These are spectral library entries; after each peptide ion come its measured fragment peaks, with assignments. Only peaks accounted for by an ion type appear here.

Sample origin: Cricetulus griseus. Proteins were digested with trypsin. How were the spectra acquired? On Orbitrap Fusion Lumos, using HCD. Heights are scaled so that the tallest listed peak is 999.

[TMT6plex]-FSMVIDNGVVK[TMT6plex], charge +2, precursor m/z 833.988
120.081 48 immonium F,
219.080 27 int(SM),
230.170 999 whole tag,
271.140 27 int(NGV),
287.099 29 int(DNG),
318.149 36 int(SMV),
349.245 181 a1,
376.277 547 y1,
377.239 279 b1,
386.168 30 int(DNGV),
436.276 99 a2,
446.260 37 b2-H2O,
464.271 398 b2,
475.345 333 y2,
567.317 187 a3,
574.414 64 y3,
577.301 72 b3-H2O,
595.312 632 b3,
631.435 167 y4,
666.386 157 a4,
694.380 581 b4,
728.451 53 y5-NH3,
745.478 323 y5,
779.469 41 a5,
807.465 208 b5,
824.981 30 precursor-H2O^2,
825.471 52 precursor-NH3^2,
843.480 28 y6-NH3,
860.505 196 y6,
922.492 428 b6,
973.589 188 y7,
1008.539 26 a7,
1036.534 127 b7,
1072.658 77 y8,
1093.556 285 b8,
1164.629 88 a9,
1175.597 24 b9-NH3,
1192.624 141 b9,
1203.698 43 y9,
1290.730 96 y10,
1291.694 76 b10
Conf.: 99%